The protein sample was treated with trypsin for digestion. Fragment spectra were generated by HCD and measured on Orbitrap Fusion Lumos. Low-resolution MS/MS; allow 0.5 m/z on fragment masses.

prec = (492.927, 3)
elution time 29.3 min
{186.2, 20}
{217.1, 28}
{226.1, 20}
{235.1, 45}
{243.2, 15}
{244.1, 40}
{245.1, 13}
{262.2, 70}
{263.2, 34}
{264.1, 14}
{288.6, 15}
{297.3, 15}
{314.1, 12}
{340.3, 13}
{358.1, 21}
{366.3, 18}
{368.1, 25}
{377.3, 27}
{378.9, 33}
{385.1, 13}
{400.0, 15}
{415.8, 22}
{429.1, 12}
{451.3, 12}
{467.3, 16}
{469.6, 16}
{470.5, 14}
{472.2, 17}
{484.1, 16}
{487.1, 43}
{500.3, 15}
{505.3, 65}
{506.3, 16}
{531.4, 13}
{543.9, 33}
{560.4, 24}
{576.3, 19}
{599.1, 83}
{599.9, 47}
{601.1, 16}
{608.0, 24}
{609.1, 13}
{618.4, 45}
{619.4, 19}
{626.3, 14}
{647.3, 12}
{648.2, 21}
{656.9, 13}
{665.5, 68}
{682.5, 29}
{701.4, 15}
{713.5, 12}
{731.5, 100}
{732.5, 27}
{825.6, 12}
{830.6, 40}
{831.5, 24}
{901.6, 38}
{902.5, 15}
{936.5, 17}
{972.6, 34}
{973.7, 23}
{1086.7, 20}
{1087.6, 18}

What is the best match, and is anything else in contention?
{"FDQNAAVLIKDDK": "99%"}

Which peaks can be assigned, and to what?
  262.2 y2
  377.3 y3
  618.4 y5
  731.5 y6
  366.3 y6^2
  830.6 y7
  415.8 y7^2
  901.6 y8
  451.3 y8^2
  1086.7 y10
  543.9 y10^2
  608.0 y11^2
  665.5 y12^2
  576.3 b5
  647.3 b6
  235.1 a2
  505.3 y4 or b4
  972.6 b9 or y9
  619.4 y5+i
  732.5 y6+i
  831.5 y7+i
  902.5 y8+i

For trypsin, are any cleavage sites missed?
1, located after K10.

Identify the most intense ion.
m/z 731.5 is y6: the last 6 residues (LIKDDK), charge 1+.

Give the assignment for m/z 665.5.
The signal at m/z 665.5 corresponds to y12^2, namely the last 12 residues (DQNAAVLIKDDK), charge 2+.